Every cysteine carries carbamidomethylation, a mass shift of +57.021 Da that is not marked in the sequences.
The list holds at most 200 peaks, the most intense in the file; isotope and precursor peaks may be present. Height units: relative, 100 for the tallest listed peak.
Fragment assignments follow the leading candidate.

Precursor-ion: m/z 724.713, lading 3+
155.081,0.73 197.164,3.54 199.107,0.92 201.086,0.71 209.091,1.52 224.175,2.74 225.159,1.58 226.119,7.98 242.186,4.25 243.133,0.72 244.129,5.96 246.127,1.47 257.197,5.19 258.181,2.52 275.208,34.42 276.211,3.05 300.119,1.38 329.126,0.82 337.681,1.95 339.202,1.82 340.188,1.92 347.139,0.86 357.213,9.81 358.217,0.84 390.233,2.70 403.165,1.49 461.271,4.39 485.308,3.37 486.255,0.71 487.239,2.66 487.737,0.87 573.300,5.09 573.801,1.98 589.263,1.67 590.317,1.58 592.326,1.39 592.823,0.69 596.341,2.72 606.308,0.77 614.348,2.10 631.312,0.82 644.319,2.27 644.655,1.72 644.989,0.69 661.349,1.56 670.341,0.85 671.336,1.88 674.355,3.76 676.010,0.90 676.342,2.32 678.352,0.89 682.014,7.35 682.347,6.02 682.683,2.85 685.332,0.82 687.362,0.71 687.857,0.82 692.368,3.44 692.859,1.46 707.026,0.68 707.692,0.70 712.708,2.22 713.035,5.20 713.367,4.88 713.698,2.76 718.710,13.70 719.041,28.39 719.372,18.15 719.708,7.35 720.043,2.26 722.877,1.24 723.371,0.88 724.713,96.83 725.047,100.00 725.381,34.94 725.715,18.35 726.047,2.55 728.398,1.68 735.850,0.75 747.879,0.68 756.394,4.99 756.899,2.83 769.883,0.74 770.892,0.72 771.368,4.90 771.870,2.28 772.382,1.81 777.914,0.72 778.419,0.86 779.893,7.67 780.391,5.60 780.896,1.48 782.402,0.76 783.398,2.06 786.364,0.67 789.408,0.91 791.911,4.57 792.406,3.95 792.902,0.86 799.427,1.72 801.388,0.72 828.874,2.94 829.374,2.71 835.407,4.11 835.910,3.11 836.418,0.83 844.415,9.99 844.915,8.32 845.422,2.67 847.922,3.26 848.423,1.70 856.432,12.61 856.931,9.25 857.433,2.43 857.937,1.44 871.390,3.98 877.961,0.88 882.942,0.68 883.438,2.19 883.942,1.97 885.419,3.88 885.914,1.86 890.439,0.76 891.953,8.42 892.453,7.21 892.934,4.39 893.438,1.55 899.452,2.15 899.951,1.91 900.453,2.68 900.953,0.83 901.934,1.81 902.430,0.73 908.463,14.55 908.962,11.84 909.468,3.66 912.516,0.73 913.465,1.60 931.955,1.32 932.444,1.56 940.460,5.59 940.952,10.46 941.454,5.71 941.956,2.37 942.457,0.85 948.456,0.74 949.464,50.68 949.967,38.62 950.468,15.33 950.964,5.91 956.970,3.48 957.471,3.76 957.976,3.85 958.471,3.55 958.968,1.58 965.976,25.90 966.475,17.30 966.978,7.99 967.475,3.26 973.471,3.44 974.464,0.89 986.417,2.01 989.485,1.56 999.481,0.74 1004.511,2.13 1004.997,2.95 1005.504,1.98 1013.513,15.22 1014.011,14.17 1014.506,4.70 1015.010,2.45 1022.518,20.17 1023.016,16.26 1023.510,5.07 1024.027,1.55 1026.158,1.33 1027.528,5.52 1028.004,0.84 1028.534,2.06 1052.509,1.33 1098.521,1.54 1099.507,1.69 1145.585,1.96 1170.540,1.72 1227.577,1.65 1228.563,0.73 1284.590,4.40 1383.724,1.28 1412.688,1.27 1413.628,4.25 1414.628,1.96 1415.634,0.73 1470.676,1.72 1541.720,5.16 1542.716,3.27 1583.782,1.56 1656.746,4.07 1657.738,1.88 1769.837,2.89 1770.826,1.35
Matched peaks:
* 725.047 = p^3+ isotope
* 724.713 = p^3+
* 949.464 = b17^2+
* 949.967 = b17^2+ isotope
* 725.381 = p^3+ 2nd isotope
* 275.208 = y2
* 719.041 = p-NH3^3+
* 965.976 = y17^2+
* 1022.518 = y18^2+
* 725.715 = p^3+ 3rd isotope
* 719.372 = p-NH3^3+ isotope
* 966.475 = y17^2+ isotope
* 1023.016 = y18^2+ isotope
* 950.468 = b17^2+ 2nd isotope
* 1013.513 = b18^2+
* 908.463 = y16^2+
* 1014.011 = b18^2+ isotope
* 718.710 = p-H2O^3+
* 856.432 = b15^2+
* 908.962 = y16^2+ isotope
* 940.952 = b17-NH3^2+
* 844.415 = y15^2+
* 357.213 = b3
* 856.931 = b15^2+ isotope
* 891.953 = b16^2+
* 844.915 = y15^2+ isotope
* 966.978 = y17^2+ 2nd isotope
* 779.893 = y14^2+
* 682.014 = y18^3+
* 719.708 = p-NH3^3+ 2nd isotope
* 892.453 = b16^2+ isotope
* 682.347 = y18^3+ isotope
* 244.129 = int. DK
* 950.964 = b17^2+ 3rd isotope
* 941.454 = b17-NH3^2+ isotope
* 780.391 = y14^2+ isotope
* 940.460 = b17-H2O^2+
* 1027.528 = b9
* 257.197 = y2-H2O
* 573.300 = y10^2+
* 1023.510 = y18^2+ 2nd isotope
* 756.394 = b13^2+
* 1014.506 = b18^2+ 2nd isotope
* 791.911 = b14^2+
* 461.271 = y4
* 242.186 = b2
* 835.407 = y15-H2O^2+
* 792.406 = b14^2+ isotope
* 957.976 = y17-H2O^2+ 2nd isotope
* 957.471 = y17-H2O^2+ isotope
* 909.468 = y16^2+ 2nd isotope
* 958.471 = y17-H2O^2+ 3rd isotope
* 956.970 = y17-H2O^2+
* 692.368 = b12^2+
* 485.308 = b4
* 847.922 = b15-NH3^2+
* 967.475 = y17^2+ 3rd isotope
* 835.910 = y15-H2O^2+ isotope
* 276.211 = y2 isotope
* 1004.997 = b18-NH3^2+
* 682.683 = y18^3+ 2nd isotope
* 756.899 = b13^2+ isotope
* 224.175 = b2-H2O
* 596.341 = b5-H2O
* 390.233 = y3
* 900.453 = y16-H2O^2+ 2nd isotope
* 845.422 = y15^2+ 2nd isotope
* 258.181 = y2-NH3
* 1015.010 = b18^2+ 3rd isotope
* 857.433 = b15^2+ 2nd isotope
* 941.956 = b17-NH3^2+ 2nd isotope
* 644.319 = y6-NH3
* 720.043 = p-NH3^3+ 3rd isotope
* 883.438 = b16-NH3^2+
* 899.452 = y16-H2O^2+
* 1004.511 = b18-H2O^2+
* 614.348 = b5
* 783.398 = b14-NH3^2+
* 1028.534 = b9 isotope
* 1005.504 = b18-NH3^2+ isotope
* 573.801 = y10^2+ isotope
* 883.942 = b16-NH3^2+ isotope
* 1145.585 = y10
* 340.188 = b3-NH3
* 899.951 = y16-H2O^2+ isotope
* 339.202 = b3-H2O
* 772.382 = y7-NH3
* 799.427 = b7
* 848.423 = b15-NH3^2+ isotope
* 728.398 = b6
* 225.159 = b2-NH3
* 590.317 = y5
* 661.349 = y6
* 989.485 = y9
* 780.896 = y14^2+ 2nd isotope
* 857.937 = b15^2+ 3rd isotope
* 592.326 = b10^2+
* 1383.724 = b12
* 722.877 = y13^2+
* 789.408 = y7
* 678.352 = y12-H2O^2+
* 792.902 = b14^2+ 2nd isotope
* 942.457 = b17-NH3^2+ 3rd isotope
* 358.217 = b3 isotope
* 836.418 = y15-H2O^2+ 2nd isotope
* 900.953 = y16-H2O^2+ 3rd isotope
* 687.857 = y12^2+ isotope
* 782.402 = b7-NH3
* 912.516 = b8
* 201.086 = int. AE
* 687.362 = y12^2+
* 486.255 = int. LDKE
* 592.823 = b10^2+ isotope
* 747.879 = b13-NH3^2+
* 882.942 = b16-H2O^2+
Peptide call: KLDKENAIDRAEQAEADKK (confidence 50%); KLDKENALDRAEQAEADKK (confidence 50%)
I/L variants: identical fragment masses.

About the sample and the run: The analysed material came from Homo sapiens. Recorded for this sample: material: saphenous vein tissue; clinical group: normal saphenous vein; extract: 4 M guanidine hydrochloride extract. Note that fragmentation was by HCD.